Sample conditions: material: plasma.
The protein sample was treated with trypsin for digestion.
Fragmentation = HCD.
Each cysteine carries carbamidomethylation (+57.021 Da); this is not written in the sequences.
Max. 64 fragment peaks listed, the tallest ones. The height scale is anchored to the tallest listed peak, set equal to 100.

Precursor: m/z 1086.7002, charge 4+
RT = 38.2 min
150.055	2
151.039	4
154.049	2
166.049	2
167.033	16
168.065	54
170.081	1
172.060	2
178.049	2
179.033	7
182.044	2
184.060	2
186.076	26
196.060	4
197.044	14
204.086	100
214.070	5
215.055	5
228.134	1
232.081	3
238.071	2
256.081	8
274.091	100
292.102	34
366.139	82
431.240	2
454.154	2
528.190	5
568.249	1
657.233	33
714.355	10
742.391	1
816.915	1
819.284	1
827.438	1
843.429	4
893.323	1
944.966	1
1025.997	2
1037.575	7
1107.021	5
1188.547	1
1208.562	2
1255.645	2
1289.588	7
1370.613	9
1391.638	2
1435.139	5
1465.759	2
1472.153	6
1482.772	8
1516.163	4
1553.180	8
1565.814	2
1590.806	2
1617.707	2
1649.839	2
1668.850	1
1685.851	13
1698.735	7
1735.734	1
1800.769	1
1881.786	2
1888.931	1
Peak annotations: y_3 431.240 | y_6 714.355 | y_7 827.438 | y_9 1037.575 | y_11 1255.645 | b_2 228.134 | HexNAc-2H2O oxonium 168.065 | HexNAc-H2O oxonium 186.076 | HexNAc oxonium 204.086 | NeuAc-H2O oxonium 274.091 | NeuAc oxonium 292.102 | HexHexNAc oxonium 366.139 | Hex2HexNAc oxonium 528.190 | HexHexNAcNeuAc oxonium 657.233 | Y1 2+ 843.429 | Y2 2+ 944.966 | Y3 2+ 1025.997 | Y4 2+ 1107.021 | Y0 1482.772 | Y1 1685.851 | Y2 1888.931 | int(PADFH) 568.249
Match: N[Glycan:HexNAc5Hex6NeuAc3]LSMPLLPADFHK
Probability correct: 90%
Modifications: an N-glycan of composition HexNAc5Hex6NeuAc3 on N1
Formula: C177H283N25O97S
Precursor mass error: +0.4 ppm
Residues the ladder does not order: N1-L2, S3-M4, P5-L6, P8-D10, F11-K13